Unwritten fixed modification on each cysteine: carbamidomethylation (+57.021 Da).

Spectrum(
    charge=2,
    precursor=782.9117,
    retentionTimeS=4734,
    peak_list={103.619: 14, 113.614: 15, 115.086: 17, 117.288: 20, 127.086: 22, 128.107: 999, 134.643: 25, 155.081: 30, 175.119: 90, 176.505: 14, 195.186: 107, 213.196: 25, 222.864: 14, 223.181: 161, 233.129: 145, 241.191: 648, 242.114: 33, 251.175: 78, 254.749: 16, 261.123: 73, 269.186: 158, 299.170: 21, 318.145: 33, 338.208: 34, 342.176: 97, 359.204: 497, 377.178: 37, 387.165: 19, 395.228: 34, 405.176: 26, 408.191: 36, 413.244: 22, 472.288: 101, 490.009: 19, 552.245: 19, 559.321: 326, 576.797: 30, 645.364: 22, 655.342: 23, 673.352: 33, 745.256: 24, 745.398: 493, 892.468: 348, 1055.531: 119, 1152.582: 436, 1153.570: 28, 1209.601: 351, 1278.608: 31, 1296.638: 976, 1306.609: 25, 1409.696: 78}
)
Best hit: [+42.0106]-LLSGPYFWSLPSR
How sure: likely, 80%
Measured neutral mass: 1563.809 Da
Labelled peaks: 127.086 (internal GP-CO); 128.107 (a1+); 155.081 (internal GP); 175.119 (y1+); 233.129 (internal PY-CO); 241.191 (a2+); 242.114 (internal SGP); 251.175 (b2-H2O+); 261.123 (internal PY); 269.186 (b2+); 318.145 (internal GPY); 338.208 (b3-H2O+); 342.176 (y3-NH3+); 359.204 (y3+); 395.228 (b4-H2O+); 405.176 (internal SGPY); 408.191 (internal PYF); 413.244 (b4+); 472.288 (y4+); 559.321 (y5+); 576.797 (y9++); 645.364 (a6+); 655.342 (b6-H2O+); 673.352 (b6+); 745.398 (y6+); 892.468 (y7+); 1055.531 (y8+); 1152.582 (y9+); 1209.601 (y10+); 1296.638 (y11+)

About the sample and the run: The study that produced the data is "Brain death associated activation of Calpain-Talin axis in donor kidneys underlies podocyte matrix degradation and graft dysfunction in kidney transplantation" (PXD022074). In terms of species, the sample is from Homo sapiens. Recorded for this sample: run type: fraction series; material: kidney cortex biopsy, pooled; fraction: gel slice 06. The proteins were cleaved with trypsin. Measured on Q Exactive HF.